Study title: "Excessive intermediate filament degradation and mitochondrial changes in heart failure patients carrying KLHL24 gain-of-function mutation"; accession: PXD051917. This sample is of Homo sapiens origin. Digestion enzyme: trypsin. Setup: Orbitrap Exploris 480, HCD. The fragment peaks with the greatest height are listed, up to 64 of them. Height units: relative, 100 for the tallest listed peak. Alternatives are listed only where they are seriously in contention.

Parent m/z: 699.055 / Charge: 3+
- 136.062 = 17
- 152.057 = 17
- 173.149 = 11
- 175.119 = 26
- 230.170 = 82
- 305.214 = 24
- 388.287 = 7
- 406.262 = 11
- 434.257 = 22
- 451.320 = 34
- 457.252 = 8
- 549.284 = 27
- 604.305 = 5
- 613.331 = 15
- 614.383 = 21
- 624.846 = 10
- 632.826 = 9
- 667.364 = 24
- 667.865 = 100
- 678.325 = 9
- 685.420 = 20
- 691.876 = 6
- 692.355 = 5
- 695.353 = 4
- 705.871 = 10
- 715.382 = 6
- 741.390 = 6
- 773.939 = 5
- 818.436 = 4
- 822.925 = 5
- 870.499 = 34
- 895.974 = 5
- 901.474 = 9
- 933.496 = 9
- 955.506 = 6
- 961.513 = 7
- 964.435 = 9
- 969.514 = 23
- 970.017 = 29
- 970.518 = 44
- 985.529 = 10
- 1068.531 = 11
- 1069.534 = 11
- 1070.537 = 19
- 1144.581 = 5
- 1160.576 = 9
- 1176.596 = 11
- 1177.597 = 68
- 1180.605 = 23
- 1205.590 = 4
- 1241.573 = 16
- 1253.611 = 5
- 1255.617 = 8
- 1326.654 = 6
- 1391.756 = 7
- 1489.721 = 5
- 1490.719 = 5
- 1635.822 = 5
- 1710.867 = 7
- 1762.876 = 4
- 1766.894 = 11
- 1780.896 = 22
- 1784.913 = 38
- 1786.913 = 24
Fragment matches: 305.214 -> whole tag; 406.262 -> a1; 434.257 -> b1; 451.320 -> y1; 549.284 -> b2; 613.331 -> b5^2; 614.383 -> y2; 678.325 -> b3; 685.420 -> y3; 705.871 -> b7^2; 741.390 -> b8^2; 773.939 -> y8^2; 822.925 -> b9^2; 870.499 -> y5; 985.529 -> y6
Match: [+304.2071]-EDEK[+304.2071]DGQAYK[+304.2071]
How sure: very strong
Modified residues: a TMTpro tag on the N-terminus, a TMTpro tag on K4 and a TMTpro tag on K10; Explained intensity: 24%; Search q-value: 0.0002; Observed mass: 2094.143 Da